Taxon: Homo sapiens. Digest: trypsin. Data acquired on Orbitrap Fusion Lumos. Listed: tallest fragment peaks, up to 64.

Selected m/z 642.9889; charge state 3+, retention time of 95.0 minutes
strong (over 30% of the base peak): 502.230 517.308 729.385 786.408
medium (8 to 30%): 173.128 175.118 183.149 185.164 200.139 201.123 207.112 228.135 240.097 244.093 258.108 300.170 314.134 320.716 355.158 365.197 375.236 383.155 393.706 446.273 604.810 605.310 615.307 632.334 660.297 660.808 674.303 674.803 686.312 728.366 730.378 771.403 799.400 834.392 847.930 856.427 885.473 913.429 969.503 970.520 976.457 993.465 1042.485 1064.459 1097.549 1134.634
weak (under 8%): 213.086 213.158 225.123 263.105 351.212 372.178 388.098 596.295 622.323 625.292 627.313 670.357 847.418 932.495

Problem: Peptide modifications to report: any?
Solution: No, there is none to report.

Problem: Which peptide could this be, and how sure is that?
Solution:
  LWQEELNEVGPDAASLR	high

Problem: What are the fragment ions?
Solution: 173.128 SL-CO internal | 175.118 y1 | 200.139 LN-CO internal | 201.123 SL internal | 213.086 PD internal | 228.135 LN internal | 240.097 QE-H2O internal | 244.093 NE internal | 258.108 QE internal | 300.170 b2 | 355.158 PDAA internal | 365.197 y7(2+) | 372.178 EEL internal | 375.236 y3 | 393.706 y8(2+) | 446.273 y4 | 517.308 y5 | 615.307 y6-NH3 | 632.334 y6 | 686.312 b5 | 729.385 y7 | 771.403 a6 | 786.408 y8 | 799.400 b6 | 885.473 y9 | 913.429 b7 | 1042.485 b8

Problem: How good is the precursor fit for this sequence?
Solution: The m/z should be 642.9900 in theory, so the error is -1.8 ppm.

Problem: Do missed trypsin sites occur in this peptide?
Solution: No missed sites.